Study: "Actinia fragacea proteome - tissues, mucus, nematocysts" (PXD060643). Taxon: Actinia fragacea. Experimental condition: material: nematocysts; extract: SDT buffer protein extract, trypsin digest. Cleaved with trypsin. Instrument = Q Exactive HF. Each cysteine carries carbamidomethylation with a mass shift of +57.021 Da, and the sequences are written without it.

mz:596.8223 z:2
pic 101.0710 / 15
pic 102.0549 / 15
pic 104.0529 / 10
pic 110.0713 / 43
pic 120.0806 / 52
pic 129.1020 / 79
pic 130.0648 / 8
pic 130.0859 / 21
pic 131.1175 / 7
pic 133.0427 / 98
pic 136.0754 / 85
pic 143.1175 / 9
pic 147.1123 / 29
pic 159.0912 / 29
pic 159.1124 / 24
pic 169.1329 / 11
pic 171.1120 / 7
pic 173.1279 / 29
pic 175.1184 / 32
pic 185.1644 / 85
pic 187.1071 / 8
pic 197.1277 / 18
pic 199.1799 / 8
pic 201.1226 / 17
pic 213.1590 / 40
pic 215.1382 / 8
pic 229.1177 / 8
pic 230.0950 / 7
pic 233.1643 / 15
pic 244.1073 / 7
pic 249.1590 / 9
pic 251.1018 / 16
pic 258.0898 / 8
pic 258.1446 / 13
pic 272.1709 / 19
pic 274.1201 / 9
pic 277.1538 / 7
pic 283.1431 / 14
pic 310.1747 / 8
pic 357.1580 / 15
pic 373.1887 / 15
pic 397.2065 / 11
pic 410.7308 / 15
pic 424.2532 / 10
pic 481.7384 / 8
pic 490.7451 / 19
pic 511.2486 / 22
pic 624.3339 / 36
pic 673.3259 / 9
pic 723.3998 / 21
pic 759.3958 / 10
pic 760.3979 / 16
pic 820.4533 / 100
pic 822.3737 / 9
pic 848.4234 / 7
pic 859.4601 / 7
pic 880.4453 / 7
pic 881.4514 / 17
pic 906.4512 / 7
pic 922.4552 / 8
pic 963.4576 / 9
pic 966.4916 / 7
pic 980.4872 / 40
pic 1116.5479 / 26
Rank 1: VLCPVLNSYK
Assignment confidence: 0.99
Chemical formula: C54H89N13O15S | Precursor error: -1.8 ppm | Share of listed intensity explained: 61% | Cleavages seen: 8 of 9 | Residues whose order the peaks leave open: V1-L2
Peak labels:
129.10: y1-H2O
130.09: y1-NH3
133.04: immonium C(cam)
136.08: immonium Y
147.11: y1
169.13: internal PV-CO
185.16: a2
197.13: internal PV
213.16: b2
230.10: internal CP-CO
251.10: internal SY
258.09: internal CP
274.12: internal LC
310.17: y2
357.16: internal CPV
373.19: b3
397.21: y3
410.73: y7^2
424.25: internal PVLN
481.74: y8-H2O^2
490.75: y8^2
511.25: y4
624.33: y5
723.40: y6
820.45: y7
963.46: y8-NH3
980.49: y8